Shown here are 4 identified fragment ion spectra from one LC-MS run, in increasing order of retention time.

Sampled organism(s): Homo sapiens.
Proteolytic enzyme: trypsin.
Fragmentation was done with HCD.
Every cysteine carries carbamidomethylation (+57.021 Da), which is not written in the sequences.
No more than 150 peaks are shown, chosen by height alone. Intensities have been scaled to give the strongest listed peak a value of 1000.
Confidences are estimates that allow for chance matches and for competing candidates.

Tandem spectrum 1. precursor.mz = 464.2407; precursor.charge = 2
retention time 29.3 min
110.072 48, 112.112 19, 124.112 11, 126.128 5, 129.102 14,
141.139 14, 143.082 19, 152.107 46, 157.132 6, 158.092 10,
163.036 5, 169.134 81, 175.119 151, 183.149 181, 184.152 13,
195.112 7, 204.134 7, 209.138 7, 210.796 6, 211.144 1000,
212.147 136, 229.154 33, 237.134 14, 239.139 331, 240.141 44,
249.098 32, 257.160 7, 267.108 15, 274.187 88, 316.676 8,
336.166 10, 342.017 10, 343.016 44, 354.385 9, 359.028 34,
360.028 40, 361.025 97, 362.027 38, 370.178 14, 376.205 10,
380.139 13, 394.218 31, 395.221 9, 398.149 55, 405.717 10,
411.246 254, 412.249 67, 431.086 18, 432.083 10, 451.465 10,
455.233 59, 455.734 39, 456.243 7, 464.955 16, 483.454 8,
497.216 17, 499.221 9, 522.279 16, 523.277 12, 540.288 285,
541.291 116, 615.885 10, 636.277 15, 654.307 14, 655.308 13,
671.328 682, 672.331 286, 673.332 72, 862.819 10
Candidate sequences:
  (+42.01)-TIMEHVR - 0.99
Calculated mass: 926.4644 Da
Protein's organism: Homo sapiens
Ions assigned: [(110.072, "immonium H"), (158.092, "y1-NH3"), (175.119, "y1"), (209.138, "int(HV-CO)"), (229.154, "a2"), (237.134, "int(HV)"), (239.139, "b2-H2O"), (240.141, "b2-H2O isotope"), (249.098, "int(EH-H2O)"), (257.160, "y2-NH3"), (267.108, "int(EH)"), (274.187, "y2"), (336.166, "y5++"), (370.178, "b3-H2O"), (380.139, "int(MEH-H2O)"), (394.218, "y3-NH3"), (395.221, "y3-NH3 isotope"), (398.149, "int(MEH)"), (411.246, "y3"), (412.249, "y3 isotope"), (455.233, "precursor-H2O++"), (455.734, "precursor-H2O++ isotope"), (497.216, "int(MEHV)"), (499.221, "b4-H2O"), (522.279, "y4-H2O"), (540.288, "y4"), (541.291, "y4 isotope"), (636.277, "b5-H2O"), (654.307, "y5-NH3"), (671.328, "y5"), (672.331, "y5 isotope"), (673.332, "y5 2nd isotope")]

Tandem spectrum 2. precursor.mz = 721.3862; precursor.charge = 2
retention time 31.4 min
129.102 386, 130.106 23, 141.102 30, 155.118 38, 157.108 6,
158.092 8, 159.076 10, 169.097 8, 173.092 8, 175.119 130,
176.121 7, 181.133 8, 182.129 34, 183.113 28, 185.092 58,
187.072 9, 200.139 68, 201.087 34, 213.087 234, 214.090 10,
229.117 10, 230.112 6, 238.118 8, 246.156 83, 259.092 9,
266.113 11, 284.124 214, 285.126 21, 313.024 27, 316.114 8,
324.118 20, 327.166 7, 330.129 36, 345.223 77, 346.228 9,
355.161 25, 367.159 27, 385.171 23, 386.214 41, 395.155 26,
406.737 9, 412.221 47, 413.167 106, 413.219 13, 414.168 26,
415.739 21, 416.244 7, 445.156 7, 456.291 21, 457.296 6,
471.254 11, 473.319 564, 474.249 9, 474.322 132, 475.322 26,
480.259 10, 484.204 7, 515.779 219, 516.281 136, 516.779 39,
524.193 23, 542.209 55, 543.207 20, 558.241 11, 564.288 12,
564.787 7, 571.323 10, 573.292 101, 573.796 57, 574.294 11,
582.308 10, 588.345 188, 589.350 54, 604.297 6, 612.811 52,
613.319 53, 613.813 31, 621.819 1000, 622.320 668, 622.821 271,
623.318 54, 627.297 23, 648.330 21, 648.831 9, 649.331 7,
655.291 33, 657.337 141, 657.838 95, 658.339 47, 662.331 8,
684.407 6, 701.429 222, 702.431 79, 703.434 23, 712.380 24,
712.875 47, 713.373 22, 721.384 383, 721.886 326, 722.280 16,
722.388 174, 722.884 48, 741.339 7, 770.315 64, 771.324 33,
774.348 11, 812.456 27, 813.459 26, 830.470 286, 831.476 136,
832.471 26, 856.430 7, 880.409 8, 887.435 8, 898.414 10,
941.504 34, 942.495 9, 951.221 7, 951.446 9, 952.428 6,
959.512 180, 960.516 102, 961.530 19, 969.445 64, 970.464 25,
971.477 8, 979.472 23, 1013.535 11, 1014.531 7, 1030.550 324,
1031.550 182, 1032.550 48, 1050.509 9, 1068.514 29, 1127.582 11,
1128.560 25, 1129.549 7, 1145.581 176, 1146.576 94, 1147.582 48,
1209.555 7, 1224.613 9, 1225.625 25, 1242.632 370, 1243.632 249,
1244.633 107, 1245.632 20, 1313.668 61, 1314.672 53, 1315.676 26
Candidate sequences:
  KAPDAEELDKVAR - 0.99
Calculated mass: 1440.7573 Da
Protein's organism: Homo sapiens
Ions assigned: [(141.102, "int(AP-CO)"), (157.108, "y1-H2O"), (158.092, "y1-NH3"), (159.076, "int(DA-CO)"), (169.097, "int(AP)"), (173.092, "int(AE-CO)"), (175.119, "y1"), (176.121, "y1 isotope"), (182.129, "b2-H2O"), (183.113, "b2-NH3"), (185.092, "int(PD-CO)"), (187.072, "int(DA)"), (200.139, "b2"), (201.087, "int(AE)"), (213.087, "int(PD)"), (214.090, "int(PD) isotope"), (229.117, "int(LD)"), (246.156, "y2"), (259.092, "int(EE)"), (284.124, "int(APD)"), (285.126, "int(APD) isotope"), (316.114, "int(DAE)"), (330.129, "int(AEE)"), (345.223, "y3"), (346.228, "y3 isotope"), (355.161, "int(APDA)"), (406.737, "y7-H2O++"), (412.221, "b4"), (413.167, "int(PDAE)"), (414.168, "int(PDAE) isotope"), (415.739, "y7++"), (416.244, "y7++ isotope"), (445.156, "int(DAEE)"), (456.291, "y4-NH3"), (457.296, "y4-NH3 isotope"), (471.254, "y8-H2O++"), (473.319, "y4"), (474.322, "y4 isotope"), (475.322, "y4 2nd isotope"), (480.259, "y8++"), (515.779, "y9++"), (516.281, "y9++ isotope"), (516.779, "y9++ 2nd isotope"), (542.209, "int(PDAEE)"), (543.207, "int(PDAEE) isotope"), (564.288, "y10-H2O++"), (564.787, "y10-H2O++ isotope"), (571.323, "y5-NH3"), (573.292, "y10++"), (573.796, "y10++ isotope"), (574.294, "y10++ 2nd isotope"), (588.345, "y5"), (589.350, "y5 isotope"), (612.811, "y11-H2O++"), (621.819, "y11++"), (622.320, "y11++ isotope"), (622.821, "y11++ 2nd isotope"), (623.318, "y11++ 3rd isotope"), (648.330, "y12-H2O++"), (648.831, "y12-H2O++ isotope"), (649.331, "y12-H2O++ 2nd isotope"), (655.291, "int(PDAEEL)"), (657.337, "y12++"), (657.838, "y12++ isotope"), (658.339, "y12++ 2nd isotope"), (684.407, "y6-NH3"), (701.429, "y6"), (702.431, "y6 isotope"), (703.434, "y6 2nd isotope"), (712.380, "precursor-H2O++"), (712.875, "precursor-NH3++"), (713.373, "precursor-NH3++ isotope"), (721.384, "precursor++"), (721.886, "precursor++ isotope"), (722.388, "precursor++ 2nd isotope"), (722.884, "precursor++ 3rd isotope"), (741.339, "b7"), (812.456, "y7-H2O"), (813.459, "y7-H2O isotope"), (830.470, "y7"), (831.476, "y7 isotope"), (941.504, "y8-H2O"), (942.495, "y8-NH3"), (951.446, "b9-H2O"), (952.428, "b9-NH3"), (959.512, "y8"), (960.516, "y8 isotope"), (969.445, "b9"), (1030.550, "y9"), (1031.550, "y9 isotope"), (1032.550, "y9 2nd isotope"), (1128.560, "y10-NH3"), (1145.581, "y10"), (1146.576, "y10 isotope"), (1147.582, "y10 2nd isotope"), (1224.613, "y11-H2O"), (1242.632, "y11"), (1243.632, "y11 isotope"), (1244.633, "y11 2nd isotope"), (1245.632, "y11 3rd isotope"), (1313.668, "y12"), (1314.672, "y12 isotope"), (1315.676, "y12 2nd isotope")]

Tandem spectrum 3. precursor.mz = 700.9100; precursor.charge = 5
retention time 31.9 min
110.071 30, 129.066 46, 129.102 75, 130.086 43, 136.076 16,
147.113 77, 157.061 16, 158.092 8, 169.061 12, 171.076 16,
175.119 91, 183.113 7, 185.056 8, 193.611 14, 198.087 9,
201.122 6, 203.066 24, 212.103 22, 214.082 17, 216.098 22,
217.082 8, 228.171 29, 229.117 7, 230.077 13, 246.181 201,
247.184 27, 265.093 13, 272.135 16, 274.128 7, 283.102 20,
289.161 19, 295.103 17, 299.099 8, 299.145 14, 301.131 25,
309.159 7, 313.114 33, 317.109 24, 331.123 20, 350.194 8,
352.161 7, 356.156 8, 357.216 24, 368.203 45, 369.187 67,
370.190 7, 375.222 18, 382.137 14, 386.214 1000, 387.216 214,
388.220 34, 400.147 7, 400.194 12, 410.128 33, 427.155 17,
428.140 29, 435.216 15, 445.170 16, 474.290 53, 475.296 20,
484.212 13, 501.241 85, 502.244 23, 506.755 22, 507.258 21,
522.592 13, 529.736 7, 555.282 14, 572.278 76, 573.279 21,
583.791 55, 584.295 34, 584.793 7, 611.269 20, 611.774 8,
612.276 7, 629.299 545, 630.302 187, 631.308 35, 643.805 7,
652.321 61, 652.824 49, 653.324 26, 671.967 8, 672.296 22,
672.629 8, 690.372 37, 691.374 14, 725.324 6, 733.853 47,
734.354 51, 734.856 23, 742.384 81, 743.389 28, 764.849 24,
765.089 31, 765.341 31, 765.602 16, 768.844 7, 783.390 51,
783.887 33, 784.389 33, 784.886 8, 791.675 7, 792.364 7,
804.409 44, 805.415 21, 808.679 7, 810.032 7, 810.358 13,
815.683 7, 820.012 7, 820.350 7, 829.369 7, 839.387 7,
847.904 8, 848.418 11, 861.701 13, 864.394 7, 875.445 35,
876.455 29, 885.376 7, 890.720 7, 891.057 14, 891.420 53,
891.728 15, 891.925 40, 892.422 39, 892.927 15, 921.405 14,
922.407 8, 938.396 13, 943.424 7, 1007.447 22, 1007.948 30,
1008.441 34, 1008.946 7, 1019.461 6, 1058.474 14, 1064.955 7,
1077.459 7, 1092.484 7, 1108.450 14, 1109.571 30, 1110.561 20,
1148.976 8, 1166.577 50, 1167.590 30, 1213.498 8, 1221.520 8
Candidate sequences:
  (+42.01)-NWNASFAGKGASDNPCSEVYHGPHANSEVEVK - 0.90
Calculated mass: 3499.5487 Da
Protein's organism: Homo sapiens
Ions assigned: [(110.071, "immonium H"), (129.066, "a1"), (129.102, "y1-H2O"), (130.086, "y1-NH3"), (136.076, "immonium Y"), (147.113, "y1"), (157.061, "b1"), (198.087, "int(GAS-H2O)"), (216.098, "int(GAS)"), (228.171, "y2-H2O"), (246.181, "y2"), (247.184, "y2 isotope"), (299.099, "int(SDN-H2O)"), (313.114, "int(NSE-H2O)"), (317.109, "int(SDN)"), (331.123, "int(NSE)"), (357.216, "y3-H2O"), (375.222, "y3"), (400.194, "int(VYH)"), (435.216, "y12+++"), (474.290, "y4"), (475.296, "y4 isotope"), (506.755, "y9++"), (507.258, "y9++ isotope"), (522.592, "y14+++"), (529.736, "b10-NH3++"), (555.282, "y10++"), (583.791, "y11++"), (584.295, "y11++ isotope"), (584.793, "y11++ 2nd isotope"), (643.805, "y12-NH3++"), (652.321, "y12++"), (652.824, "y12++ isotope"), (653.324, "y12++ 2nd isotope"), (690.372, "y6"), (691.374, "y6 isotope"), (733.853, "y13++"), (734.354, "y13++ isotope"), (734.856, "y13++ 2nd isotope"), (783.390, "y14++"), (783.887, "y14++ isotope"), (784.389, "y14++ 2nd isotope"), (784.886, "y14++ 3rd isotope"), (804.409, "y7"), (805.415, "y7 isotope"), (839.387, "y15-NH3++"), (847.904, "y15++"), (875.445, "y8"), (876.455, "y8 isotope"), (891.420, "y16++"), (891.925, "y16++ isotope"), (892.422, "y16++ 2nd isotope"), (892.927, "y16++ 3rd isotope"), (1058.474, "b10-NH3"), (1166.577, "y11"), (1167.590, "y11 isotope")]

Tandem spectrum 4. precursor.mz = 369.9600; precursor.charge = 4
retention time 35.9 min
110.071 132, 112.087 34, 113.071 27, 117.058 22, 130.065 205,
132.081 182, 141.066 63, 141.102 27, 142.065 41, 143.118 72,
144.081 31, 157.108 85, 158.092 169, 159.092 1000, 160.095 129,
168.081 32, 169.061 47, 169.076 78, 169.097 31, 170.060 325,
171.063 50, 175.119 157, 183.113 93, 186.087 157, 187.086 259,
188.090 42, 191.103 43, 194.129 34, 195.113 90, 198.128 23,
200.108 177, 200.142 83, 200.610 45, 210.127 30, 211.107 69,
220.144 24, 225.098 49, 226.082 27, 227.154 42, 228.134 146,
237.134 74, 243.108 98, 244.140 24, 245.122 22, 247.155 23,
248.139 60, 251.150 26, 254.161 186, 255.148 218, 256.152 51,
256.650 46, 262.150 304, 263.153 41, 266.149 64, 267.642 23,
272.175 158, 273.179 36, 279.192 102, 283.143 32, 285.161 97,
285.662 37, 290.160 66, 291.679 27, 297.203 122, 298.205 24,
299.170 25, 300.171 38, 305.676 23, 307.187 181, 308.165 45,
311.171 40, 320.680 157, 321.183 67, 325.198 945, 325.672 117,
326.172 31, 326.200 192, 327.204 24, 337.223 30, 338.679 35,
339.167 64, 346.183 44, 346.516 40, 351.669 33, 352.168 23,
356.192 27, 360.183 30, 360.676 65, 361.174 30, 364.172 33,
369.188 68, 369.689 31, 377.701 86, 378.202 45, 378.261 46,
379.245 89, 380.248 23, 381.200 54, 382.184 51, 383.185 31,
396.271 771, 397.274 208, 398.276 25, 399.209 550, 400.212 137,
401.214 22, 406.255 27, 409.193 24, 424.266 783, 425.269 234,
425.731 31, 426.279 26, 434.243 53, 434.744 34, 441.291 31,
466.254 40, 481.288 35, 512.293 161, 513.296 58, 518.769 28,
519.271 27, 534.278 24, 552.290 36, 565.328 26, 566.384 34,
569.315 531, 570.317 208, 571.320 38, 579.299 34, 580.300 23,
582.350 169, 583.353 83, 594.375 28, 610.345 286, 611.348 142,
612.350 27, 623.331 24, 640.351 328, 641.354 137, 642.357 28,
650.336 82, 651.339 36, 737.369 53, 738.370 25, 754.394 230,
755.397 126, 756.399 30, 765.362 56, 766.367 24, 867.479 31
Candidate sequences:
  RPAVWLNAGIHSR - 0.99
Calculated mass: 1475.8110 Da
Protein's organism: Homo sapiens
Ions assigned: [(110.071, "immonium H"), (112.087, "immonium R-NH3"), (141.102, "int(PA-CO)"), (157.108, "y1-H2O"), (158.092, "y1-NH3"), (159.092, "immonium W"), (160.095, "immonium W isotope"), (169.097, "int(PA)"), (175.119, "y1"), (186.087, "int(NA)"), (191.103, "y3-H2O++"), (200.108, "y3++"), (200.610, "y3++ isotope"), (225.098, "int(HS)"), (228.134, "int(LN)"), (237.134, "b2-NH3"), (243.108, "int(NAG)"), (244.140, "y2-H2O"), (245.122, "y2-NH3"), (248.139, "y4-NH3++"), (251.150, "int(IH)"), (254.161, "b2"), (256.650, "y4++"), (262.150, "y2"), (263.153, "y2 isotope"), (272.175, "int(WL-CO)"), (273.179, "int(WL-CO) isotope"), (285.161, "y5++"), (285.662, "y5++ isotope"), (297.203, "a3"), (298.205, "a3 isotope"), (299.170, "int(LNA)"), (300.171, "int(WL)"), (305.676, "b5++"), (307.187, "b3-H2O"), (320.680, "y6++"), (321.183, "y6++ isotope"), (325.198, "b3"), (326.200, "b3 isotope"), (327.204, "b3 2nd isotope"), (356.192, "int(LNAG)"), (377.701, "y7++"), (378.202, "y7++ isotope"), (381.200, "y3-H2O"), (382.184, "y3-NH3"), (396.271, "a4"), (397.274, "a4 isotope"), (398.276, "a4 2nd isotope"), (399.209, "y3"), (400.212, "y3 isotope"), (401.214, "y3 2nd isotope"), (406.255, "b4-H2O"), (424.266, "b4"), (425.269, "b4 isotope"), (425.731, "y8-NH3++"), (434.243, "y8++"), (434.744, "y8++ isotope"), (512.293, "y4"), (513.296, "y4 isotope"), (518.769, "y9-NH3++"), (519.271, "y9-NH3++ isotope"), (552.290, "y5-NH3"), (569.315, "y5"), (570.317, "y5 isotope"), (571.320, "y5 2nd isotope"), (582.350, "a5"), (583.353, "a5 isotope"), (610.345, "b5"), (611.348, "b5 isotope"), (612.350, "b5 2nd isotope"), (623.331, "y6-NH3"), (640.351, "y6"), (641.354, "y6 isotope"), (642.357, "y6 2nd isotope"), (737.369, "y7-NH3"), (738.370, "y7-NH3 isotope"), (754.394, "y7"), (755.397, "y7 isotope"), (756.399, "y7 2nd isotope"), (867.479, "y8")]